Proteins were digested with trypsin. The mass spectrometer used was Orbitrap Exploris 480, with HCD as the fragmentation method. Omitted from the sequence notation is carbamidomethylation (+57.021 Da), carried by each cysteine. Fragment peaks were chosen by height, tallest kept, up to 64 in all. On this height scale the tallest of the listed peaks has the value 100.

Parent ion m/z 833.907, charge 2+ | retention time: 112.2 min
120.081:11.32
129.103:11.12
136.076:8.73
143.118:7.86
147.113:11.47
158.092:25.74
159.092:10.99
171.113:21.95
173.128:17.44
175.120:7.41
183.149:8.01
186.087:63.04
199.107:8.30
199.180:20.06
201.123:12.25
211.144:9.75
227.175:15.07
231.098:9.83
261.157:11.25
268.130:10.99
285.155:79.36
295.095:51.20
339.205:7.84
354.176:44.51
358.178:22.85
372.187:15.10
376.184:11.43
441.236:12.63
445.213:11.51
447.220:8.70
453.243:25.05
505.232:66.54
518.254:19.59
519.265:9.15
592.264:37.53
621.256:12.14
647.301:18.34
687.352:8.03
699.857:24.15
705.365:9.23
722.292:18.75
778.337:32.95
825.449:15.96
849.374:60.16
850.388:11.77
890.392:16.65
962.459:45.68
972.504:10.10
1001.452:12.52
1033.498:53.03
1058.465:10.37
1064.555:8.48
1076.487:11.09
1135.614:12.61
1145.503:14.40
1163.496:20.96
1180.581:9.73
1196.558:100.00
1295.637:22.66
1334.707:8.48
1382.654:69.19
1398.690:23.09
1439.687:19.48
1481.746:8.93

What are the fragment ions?
- 147.11: y(1)+ +K
- 261.16: y(3)+ +GG
- 376.18: y(4)+ +D
- 447.22: y(5)+ +A
- 518.25: y(6)+ +A
- 647.30: y(7)+ +E
- 778.34: y(8)+ +M
- 849.37: y(9)+ +A
- 962.46: y(10)+ +L
- 1033.50: y(11)+ +A
- 1196.56: y(12)+ +Y
- 1295.64: y(13)+ +V
- 1382.65: y(14)+ +S
- 1481.75: y(15)+ +V
- 186.09: b(2)+ +NA
- 285.16: b(3)+ +V
- 372.19: b(4)+ +S
- 705.37: b(7)+ +VYA
- 129.10: y(1)-H2O+
- 358.18: y(4)-H2O+
- 268.13: b(3)-NH3+
- 354.18: b(4)-H2O+
- 453.24: b(5)-H2O+
- 687.35: b(7)-H2O+
- 158.09: a(2)+
- 143.12: internal-AV-CO
- 171.11: internal-AV
- 445.21: internal-LAME
- 136.08: immonium Y

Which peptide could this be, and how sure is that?
NAVSVYALAMEAADGGK (0.99)
Probably mixed in: TPTYGSDPAWSPLM[+15.9949]E [z=2] - b(2)+ 199.11, y(2)+ 295.10, y(4)+ 505.23, y(5)+ 592.26, b(9)+ 890.39, b(11)+ 1163.50